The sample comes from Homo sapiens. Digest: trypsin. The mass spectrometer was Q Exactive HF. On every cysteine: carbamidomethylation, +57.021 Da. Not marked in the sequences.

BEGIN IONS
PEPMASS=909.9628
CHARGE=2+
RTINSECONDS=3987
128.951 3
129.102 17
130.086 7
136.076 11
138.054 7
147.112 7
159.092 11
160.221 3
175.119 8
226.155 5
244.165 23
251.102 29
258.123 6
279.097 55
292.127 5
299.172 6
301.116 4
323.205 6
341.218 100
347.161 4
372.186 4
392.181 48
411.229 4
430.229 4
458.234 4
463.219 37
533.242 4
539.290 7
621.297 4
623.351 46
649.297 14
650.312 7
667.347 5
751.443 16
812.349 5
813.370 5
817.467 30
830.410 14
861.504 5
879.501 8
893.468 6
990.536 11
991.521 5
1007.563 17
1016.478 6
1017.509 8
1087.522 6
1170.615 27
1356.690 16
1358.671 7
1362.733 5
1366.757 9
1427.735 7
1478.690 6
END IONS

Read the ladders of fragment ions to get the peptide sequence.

The precursor appears at m/z 909.9628 with charge 2+; its neutral mass is 1817.911 Da.

y ions in order from the C-terminus, measured from water plus a proton (19.018):
y1 147.112: +128.094 = K
y2 244.165: +97.053 = P
y3 341.218: +97.053 = P
y ion 623.351: +282.133 = residues left unassigned
y ion 751.443: +128.092 = K
y ion 879.501: +128.058 = Q
y ion 1007.563: +128.062 = Q
y ion 1170.615: +163.052 = Y
y ion 1356.690: +186.075 = W
y ion 1427.735: +71.045 = A
From the last y ion up to MH+: 391.18 = residues left unassigned

Series: b; read from: N-terminus; start: a proton (1.007):
b2 279.097: +278.090 = tentatively D + Y, or F + M, or M + M(+15.99), order unknown
b3 392.181: +113.084 = L/I
b4 463.219: +71.038 = A
b5 649.297: +186.078 = W
b6 812.349: +163.052 = Y
b ion 1478.690: +666.341 = residues left unassigned
Beyond the last b ion, up to the whole peptide (MH+, less water): 322.22 = residues left unassigned

What the steps support is [278.090]LAWYQQK[282.133]PPK; they leave the rest open. L is written for L/I.

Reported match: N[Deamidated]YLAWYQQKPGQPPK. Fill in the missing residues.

- N[Deamidated]Y: calculated 278.090, observed 278.090
- PGQ: calculated 282.133, observed 282.133
The peptide's calculated mass is 1817.910 Da.

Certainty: 0.98
Ion assignments: y1 (147.112), y2 (244.165), y3 (341.218), y6 (623.351), y7 (751.443), y8 (879.501), y9 (1007.563), y10 (1170.615), y11 (1356.690), y12 (1427.735), b2 (279.097), b3 (392.181), b4 (463.219), b5 (649.297), b6 (812.349), b12 (1478.690), y1-H2O (129.102), y1-NH3 (130.086), y2-H2O (226.155), y3-H2O (323.205), y9-NH3 (990.536), a2 (251.102), a5 (621.297), int(AW) (258.123), int(YQ) (292.127), imm(Y) (136.076), imm(W) (159.092)